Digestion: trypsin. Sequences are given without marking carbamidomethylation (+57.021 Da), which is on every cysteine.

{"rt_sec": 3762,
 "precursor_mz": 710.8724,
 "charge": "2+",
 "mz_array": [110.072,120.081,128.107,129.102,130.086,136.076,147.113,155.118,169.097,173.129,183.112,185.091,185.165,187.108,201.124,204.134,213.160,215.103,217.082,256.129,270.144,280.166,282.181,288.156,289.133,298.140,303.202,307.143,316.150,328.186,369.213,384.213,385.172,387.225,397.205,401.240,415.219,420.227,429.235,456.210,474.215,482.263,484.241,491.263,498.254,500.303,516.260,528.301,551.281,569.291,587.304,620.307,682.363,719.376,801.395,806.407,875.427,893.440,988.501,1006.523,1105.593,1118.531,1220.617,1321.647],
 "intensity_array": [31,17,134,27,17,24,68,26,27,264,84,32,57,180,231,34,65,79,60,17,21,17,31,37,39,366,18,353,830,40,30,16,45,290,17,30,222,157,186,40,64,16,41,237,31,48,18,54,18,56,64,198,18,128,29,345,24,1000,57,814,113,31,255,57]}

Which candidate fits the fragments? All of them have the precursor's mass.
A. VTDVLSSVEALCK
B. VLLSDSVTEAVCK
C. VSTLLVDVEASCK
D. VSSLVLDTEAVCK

A, namely VTDVLSSVEALCK. Matched b and y fragment ions: 15 for A, 7 for B, 6 for C and 5 for D.

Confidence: 99%
Fragment assignments: y1-H2O = 129.102, y1-NH3 = 130.086, y1 = 147.113, int(SV-H2O) = 169.097, a2 = 173.129, b2-H2O = 183.112, int(VL-CO) = 185.165, int(SV) = 187.108, b2 = 201.124, int(VL) = 213.160, int(DV) = 215.103, int(TD) = 217.082, a3 = 288.156, y2-H2O = 289.133, b3-H2O = 298.140, y2 = 307.143, b3 = 316.150, int(DVL) = 328.186, a4 = 387.225, b4-H2O = 397.205, b4 = 415.219, y3 = 420.227, int(TDVL) = 429.235, y4 = 491.263, b5 = 528.301, y5 = 620.307, y6 = 719.376, y7 = 806.407, y8-H2O = 875.427, y8 = 893.440, y9 = 1006.523, y10 = 1105.593, y11 = 1220.617